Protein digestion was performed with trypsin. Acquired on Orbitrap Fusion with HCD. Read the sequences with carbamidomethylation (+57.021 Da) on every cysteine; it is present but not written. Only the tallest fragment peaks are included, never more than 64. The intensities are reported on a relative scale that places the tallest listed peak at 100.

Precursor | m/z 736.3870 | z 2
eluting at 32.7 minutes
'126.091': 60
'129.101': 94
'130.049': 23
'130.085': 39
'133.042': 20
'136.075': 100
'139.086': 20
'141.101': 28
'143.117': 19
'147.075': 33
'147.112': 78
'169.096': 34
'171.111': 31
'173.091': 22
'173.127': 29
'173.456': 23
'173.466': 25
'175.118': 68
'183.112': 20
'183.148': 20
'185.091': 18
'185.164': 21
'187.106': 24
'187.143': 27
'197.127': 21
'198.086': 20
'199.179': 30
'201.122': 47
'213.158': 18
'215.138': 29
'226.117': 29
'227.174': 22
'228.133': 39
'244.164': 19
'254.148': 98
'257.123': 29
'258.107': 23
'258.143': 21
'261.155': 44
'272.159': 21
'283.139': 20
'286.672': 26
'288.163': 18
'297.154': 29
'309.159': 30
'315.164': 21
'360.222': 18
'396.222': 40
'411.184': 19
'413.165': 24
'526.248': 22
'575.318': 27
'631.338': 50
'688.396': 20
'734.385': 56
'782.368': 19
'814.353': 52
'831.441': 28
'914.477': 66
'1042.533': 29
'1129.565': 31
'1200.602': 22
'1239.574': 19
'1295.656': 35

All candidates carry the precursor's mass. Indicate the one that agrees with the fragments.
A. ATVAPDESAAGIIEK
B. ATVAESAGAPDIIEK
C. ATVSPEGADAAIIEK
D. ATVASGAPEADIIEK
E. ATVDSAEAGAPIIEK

Answer: D

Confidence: secure, 99%
Fragment ions:
m/z 129.101: y1-H2O
m/z 130.085: y1-NH3
m/z 147.112: y1
m/z 173.091: b2
m/z 226.117: int. GAP
m/z 244.164: a3
m/z 254.148: b3-H2O
m/z 258.143: y2-H2O
m/z 272.159: b3
m/z 315.164: int. VASG
m/z 413.165: int. PEAD
m/z 526.248: int. PEADI
m/z 914.477: y8
m/z 1042.533: y10
m/z 1129.565: y11
m/z 1200.602: y12